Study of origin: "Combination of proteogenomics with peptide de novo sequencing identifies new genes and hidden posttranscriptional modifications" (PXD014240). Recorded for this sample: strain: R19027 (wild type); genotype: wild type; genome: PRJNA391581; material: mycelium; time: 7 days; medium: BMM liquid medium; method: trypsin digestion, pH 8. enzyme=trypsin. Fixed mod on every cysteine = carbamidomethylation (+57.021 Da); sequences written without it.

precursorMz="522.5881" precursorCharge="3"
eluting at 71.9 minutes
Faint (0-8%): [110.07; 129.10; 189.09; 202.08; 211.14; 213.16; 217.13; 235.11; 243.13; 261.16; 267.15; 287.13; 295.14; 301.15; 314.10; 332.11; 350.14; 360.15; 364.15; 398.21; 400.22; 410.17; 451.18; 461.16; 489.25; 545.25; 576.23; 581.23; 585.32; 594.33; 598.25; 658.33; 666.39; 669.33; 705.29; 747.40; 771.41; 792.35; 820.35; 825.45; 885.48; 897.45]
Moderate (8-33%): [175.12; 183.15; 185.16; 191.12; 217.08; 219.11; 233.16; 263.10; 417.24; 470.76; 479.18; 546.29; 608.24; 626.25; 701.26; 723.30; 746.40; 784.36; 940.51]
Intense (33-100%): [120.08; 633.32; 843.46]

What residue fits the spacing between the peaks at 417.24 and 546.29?
The residue matching the gap of 129.05 is glutamate (E), residue mass 129.04.

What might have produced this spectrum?
FDSEFPPISELER, probability 99%

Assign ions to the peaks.
y1 = 175.12, y3 = 417.24, y4 = 546.29, y5 = 633.32, y6 = 746.40, y7 = 843.46, y8 = 940.51, y8++ = 470.76, b2 = 263.10, b3 = 350.14, b4 = 479.18, b5 = 626.25, b6 = 723.30, b7 = 820.35, y2-NH3 = 287.13, y3-NH3 = 400.22, y7-H2O = 825.45, b4-H2O = 461.16, b5-H2O = 608.24, b6-H2O = 705.29, a2 = 235.11, a4 = 451.18, a5 = 598.25, a7 = 792.35, int. PI-CO = 183.15, int. PI = 211.14, int. EL = 243.13, int. SEF = 364.15, F immonium = 120.08

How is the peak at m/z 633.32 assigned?
m/z 633.32 is due to y5, that is, the last 5 residues (SELER), charge 1+.

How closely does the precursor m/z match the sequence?
Theoretical m/z 522.5876; mass error +1.0 ppm.

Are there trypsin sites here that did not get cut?
Zero.

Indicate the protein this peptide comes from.
EDE1 protein (SMACR_08160, A0A8S8ZCT8), residues 954 to 966.